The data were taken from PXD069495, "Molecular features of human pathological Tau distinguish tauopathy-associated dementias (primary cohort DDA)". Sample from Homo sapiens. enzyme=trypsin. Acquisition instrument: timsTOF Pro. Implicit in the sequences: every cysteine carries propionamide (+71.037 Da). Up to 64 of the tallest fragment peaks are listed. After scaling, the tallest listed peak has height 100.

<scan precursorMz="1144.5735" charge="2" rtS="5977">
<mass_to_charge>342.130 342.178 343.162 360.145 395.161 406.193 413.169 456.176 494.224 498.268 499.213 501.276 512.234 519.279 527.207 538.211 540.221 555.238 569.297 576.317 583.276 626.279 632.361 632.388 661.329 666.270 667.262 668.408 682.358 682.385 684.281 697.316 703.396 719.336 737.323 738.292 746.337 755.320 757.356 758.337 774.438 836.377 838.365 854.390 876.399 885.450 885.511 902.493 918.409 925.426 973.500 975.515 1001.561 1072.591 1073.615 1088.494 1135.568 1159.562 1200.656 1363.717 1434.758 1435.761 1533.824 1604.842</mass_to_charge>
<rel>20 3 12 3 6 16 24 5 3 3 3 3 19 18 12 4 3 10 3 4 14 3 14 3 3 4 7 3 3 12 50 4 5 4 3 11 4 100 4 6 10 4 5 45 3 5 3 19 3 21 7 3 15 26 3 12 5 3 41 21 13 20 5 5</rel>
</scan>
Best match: (+27.99)-SINPDEAVAYGAAVQAAILSGDK
Est. probability: 90%
Modified residues: formylation on the N-terminus; Elemental formula: C99H158N26O36; Mass error: -0.3 ppm; Share of listed intensity explained: 83%; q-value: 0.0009; Protein: Heat shock cognate 71 kDa protein (HSPA8, P11142); Residues: 362-384; Measured neutral mass: 2287.132 Da
Peak identities:
int PDE	342.13
b3	343.16
y4	406.19
int PDEA	413.17
int PDEAV	512.23
y5	519.28
b5-NH3	538.21
b5	555.24
int PDEAVA	583.28
y6	632.36
b6-H2O	666.27
b6-NH3	667.26
y14^2	682.36
b6	684.28
y7	703.40
b7-NH3	738.29
b7	755.32
y8	774.44
b8-H2O	836.38
b8	854.39
y9	902.49
b9	925.43
y20^2	973.50
y10	1001.56
y11	1072.59
b10	1088.49
precursor-H2O^2	1135.57
y13	1200.66
y14	1363.72
y15	1434.76
y15 M+1	1435.76
y16	1533.82
y17	1604.84